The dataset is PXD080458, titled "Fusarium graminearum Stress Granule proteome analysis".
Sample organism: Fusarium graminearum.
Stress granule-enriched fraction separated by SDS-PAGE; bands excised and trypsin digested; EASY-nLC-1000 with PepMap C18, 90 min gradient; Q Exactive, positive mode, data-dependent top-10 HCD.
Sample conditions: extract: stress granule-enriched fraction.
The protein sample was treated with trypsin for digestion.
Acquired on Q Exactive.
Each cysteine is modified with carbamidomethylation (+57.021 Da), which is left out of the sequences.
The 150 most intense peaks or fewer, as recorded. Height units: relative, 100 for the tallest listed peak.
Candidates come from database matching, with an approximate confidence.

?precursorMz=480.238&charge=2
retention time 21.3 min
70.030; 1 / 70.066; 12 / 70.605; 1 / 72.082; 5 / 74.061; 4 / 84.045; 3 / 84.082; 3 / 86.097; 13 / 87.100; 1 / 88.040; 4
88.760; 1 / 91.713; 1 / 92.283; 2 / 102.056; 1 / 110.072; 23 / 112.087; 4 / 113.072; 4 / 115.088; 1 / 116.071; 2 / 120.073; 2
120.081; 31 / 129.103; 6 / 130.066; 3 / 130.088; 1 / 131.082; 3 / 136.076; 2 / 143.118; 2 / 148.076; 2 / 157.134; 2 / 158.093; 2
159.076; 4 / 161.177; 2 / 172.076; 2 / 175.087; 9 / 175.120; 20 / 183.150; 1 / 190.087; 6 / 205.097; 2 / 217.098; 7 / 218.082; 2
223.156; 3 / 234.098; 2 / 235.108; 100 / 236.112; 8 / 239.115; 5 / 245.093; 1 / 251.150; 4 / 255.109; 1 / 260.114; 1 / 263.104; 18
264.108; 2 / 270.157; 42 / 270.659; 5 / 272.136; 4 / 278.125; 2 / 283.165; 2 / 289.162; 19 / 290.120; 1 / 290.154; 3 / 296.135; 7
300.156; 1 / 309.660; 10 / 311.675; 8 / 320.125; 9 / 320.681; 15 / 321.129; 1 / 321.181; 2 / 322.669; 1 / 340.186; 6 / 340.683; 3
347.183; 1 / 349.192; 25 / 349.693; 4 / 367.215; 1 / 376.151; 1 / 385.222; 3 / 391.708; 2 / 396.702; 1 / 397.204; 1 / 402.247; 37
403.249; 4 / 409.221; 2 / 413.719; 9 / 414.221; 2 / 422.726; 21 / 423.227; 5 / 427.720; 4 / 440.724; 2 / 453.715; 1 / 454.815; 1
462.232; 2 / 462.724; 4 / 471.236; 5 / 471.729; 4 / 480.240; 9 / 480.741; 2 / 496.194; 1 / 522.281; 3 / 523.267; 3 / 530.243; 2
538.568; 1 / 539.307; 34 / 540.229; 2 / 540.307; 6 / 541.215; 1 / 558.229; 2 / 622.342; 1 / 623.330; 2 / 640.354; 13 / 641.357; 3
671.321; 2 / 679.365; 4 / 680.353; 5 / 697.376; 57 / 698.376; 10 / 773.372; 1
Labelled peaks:
y1: 175.120
y2: 289.162
y3: 402.247
y4: 539.307
y4++: 270.157
y5: 640.354
y5++: 320.681
y6: 697.376
y6++: 349.192
y7++: 422.726
b2: 263.104
b3: 320.125
b5: 558.229
b6: 671.321
y1-NH3: 158.093
y2-NH3: 272.136
y3-NH3: 385.222
y4-NH3: 522.281
y5-H2O: 622.342
y5-NH3: 623.330
y5-H2O++: 311.675
y6-H2O: 679.365
y6-NH3: 680.353
y6-H2O++: 340.186
y7-H2O++: 413.719
b2-H2O: 245.093
a1: 88.040
a2: 235.108
p-H2O++: 471.236
p-NH3++: 471.729
p++: 480.240
int(GT-CO): 131.082
int(GT): 159.076
int(FG): 205.097
int(HL-CO): 223.156
int(TH): 239.115
int(HL): 251.150
int(GTH-H2O): 278.125
int(GTH): 296.135
int(GTHL): 409.221
imm T: 74.061
imm L/I: 86.097
imm H: 110.072
imm R-NH3: 112.087
imm F: 120.081
imm L/I 13C: 87.100
a2 13C: 236.112
b2 13C: 264.108
y4++ 13C: 270.659
b3 13C: 321.129
y5++ 13C: 321.181
y6++ 13C: 349.693
y3 13C: 403.249
y7-H2O++ 13C: 414.221
y7++ 13C: 423.227
p++ 13C: 480.741
y4 13C: 540.307
y5 13C: 641.357
y6 13C: 698.376
Shortlist:
1) DFGTHLNR, probability 99%
Molecular formula: C41H62N14O13
Calculated mass: 958.4621 Da
Intensity explained: 81%
Cleavages seen: 7 of 7
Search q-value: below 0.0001
Precursor neutral mass: 958.461 Da
Stretches of unproven order: none